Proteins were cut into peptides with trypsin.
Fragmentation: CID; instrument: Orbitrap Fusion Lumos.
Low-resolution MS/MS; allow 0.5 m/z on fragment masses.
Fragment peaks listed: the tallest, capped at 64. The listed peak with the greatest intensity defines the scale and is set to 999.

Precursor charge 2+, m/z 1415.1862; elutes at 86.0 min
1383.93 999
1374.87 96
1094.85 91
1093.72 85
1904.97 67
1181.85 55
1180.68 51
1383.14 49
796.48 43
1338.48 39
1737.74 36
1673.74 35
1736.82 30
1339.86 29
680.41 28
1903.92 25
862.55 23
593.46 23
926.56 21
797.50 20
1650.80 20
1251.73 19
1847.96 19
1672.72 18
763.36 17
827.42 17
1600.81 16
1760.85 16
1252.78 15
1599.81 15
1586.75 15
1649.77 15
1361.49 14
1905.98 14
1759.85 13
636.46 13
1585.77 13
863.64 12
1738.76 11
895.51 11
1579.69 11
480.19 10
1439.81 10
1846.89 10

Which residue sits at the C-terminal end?
The residue is lysine (K).

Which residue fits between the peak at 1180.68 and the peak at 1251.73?
The match is alanine (A): gap 71.05, residue mass 71.04.

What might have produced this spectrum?
[TMT6plex]-SYLSM[Oxidation]VGSC[Carbamidomethyl]C[Carbamidomethyl]TSASPTVC[Carbamidomethyl]FLK[TMT6plex] - near certain, 99%

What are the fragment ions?
y3 = 636.46 | y4 = 796.48 | y5 = 895.51 | y7 = 1093.72 | y8 = 1180.68 | y9 = 1251.73 | y15 = 1903.92 | b3 = 593.46 | b4 = 680.41 | b5 = 827.42 | b6 = 926.56 | b13 = 1649.77 | b14 = 1736.82 | y4+i = 797.50 | y9+i = 1252.78 | b14+i = 1737.74

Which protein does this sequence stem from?
Vitamin D-binding protein (GC, P02774), residues 181 to 201.

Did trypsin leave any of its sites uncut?
Missed cleavages: none.

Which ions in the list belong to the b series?
b3, b4, b5, b6, b13 and b14.